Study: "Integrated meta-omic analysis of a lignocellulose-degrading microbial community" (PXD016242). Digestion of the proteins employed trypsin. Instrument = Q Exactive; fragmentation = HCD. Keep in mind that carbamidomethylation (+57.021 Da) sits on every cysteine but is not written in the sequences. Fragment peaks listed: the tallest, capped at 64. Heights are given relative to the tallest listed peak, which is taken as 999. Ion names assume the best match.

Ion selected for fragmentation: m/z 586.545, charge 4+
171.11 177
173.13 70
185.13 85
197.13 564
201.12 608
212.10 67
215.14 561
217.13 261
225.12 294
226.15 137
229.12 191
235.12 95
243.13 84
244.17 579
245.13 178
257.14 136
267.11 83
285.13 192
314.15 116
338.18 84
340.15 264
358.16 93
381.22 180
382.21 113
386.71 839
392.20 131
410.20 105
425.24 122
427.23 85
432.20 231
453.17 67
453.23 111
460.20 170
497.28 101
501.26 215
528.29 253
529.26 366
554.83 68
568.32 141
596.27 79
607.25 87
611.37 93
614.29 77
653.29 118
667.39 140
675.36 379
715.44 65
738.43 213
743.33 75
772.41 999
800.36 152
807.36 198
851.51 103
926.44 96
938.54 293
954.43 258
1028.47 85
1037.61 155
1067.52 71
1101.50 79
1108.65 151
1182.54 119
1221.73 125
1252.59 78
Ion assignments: internal GPG (212.10) | a2 (215.14) | b2-H2O (225.12) | y2-H2O (226.15) | b2 (243.13) | y2 (244.17) | y5++ (338.18) | b3-H2O (340.15) | b3 (358.16) | y3 (381.22) | y6++ (386.71) | internal FPF (392.20) | internal FFH (432.20) | internal HEEG (453.17) | b4-H2O (453.23) | y4 (528.29) | internal PFFH (529.26) | y5 (675.36) | y6 (772.41) | b11-H2O (1252.59)
Candidate peptides:
* ELDLFSIHEEGPGFPFFHPK: 90%
Modified residues: none; Formula: C113H155N25O30; Calculated mass: 2342.1372 Da; Bonds covered: 7 of 19; Stretches of unproven order: E1-L2, L4-F14, P19-K20